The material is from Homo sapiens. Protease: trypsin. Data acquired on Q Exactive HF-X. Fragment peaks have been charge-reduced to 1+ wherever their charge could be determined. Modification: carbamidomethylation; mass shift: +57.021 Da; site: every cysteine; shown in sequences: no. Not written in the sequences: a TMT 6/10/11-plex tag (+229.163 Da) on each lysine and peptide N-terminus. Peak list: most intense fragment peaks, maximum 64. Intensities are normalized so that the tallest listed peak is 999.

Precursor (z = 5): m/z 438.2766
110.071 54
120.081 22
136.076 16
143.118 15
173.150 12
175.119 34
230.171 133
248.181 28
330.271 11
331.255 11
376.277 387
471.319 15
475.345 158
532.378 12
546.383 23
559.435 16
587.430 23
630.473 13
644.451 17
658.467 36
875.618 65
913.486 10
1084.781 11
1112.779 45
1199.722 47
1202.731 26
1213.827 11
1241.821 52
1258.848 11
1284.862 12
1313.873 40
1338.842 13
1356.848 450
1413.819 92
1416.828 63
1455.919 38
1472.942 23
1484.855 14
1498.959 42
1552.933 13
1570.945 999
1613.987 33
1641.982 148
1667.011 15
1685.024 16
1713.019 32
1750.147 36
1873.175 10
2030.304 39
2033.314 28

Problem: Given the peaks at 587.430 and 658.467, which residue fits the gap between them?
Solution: With a residue mass of 71.037, alanine (A) matches the gap of 71.037.

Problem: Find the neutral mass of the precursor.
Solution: 2186.347 Da, which is the difference m/z − 1.00728 multiplied by 5.

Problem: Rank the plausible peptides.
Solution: KAPKEDVDAAVK (high, 99%)

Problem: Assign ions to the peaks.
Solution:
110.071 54 n/a
120.081 22 n/a
136.076 16 n/a
143.118 15 n/a
173.150 12 n/a
175.119 34 n/a
230.171 133 cleaved tag
248.181 28 n/a
330.271 11 n/a
331.255 11 n/a
376.277 387 y1
471.319 15 n/a
475.345 158 y2
532.378 12 n/a
546.383 23 y3
559.435 16 a1
587.430 23 b1
630.473 13 a2
644.451 17 n/a
658.467 36 b2
875.618 65 n/a
913.486 10 internal PKEDVD
1084.781 11 a4
1112.779 45 b4
1199.722 47 n/a
1202.731 26 n/a
1213.827 11 a5
1241.821 52 b5
1258.848 11 n/a
1284.862 12 n/a
1313.873 40 n/a
1338.842 13 b6-H2O
1356.848 450 b6
1413.819 92 n/a
1416.828 63 n/a
1455.919 38 b7
1472.942 23 n/a
1484.855 14 n/a
1498.959 42 n/a
1552.933 13 b8-H2O
1570.945 999 b8
1613.987 33 a9
1641.982 148 b9
1667.011 15 n/a
1685.024 16 a10
1713.019 32 b10
1750.147 36 n/a
1873.175 10 n/a
2030.304 39 n/a
2033.314 28 n/a

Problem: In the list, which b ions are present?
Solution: b1, b2, b4, b5, b6, b7, b8, b9 and b10.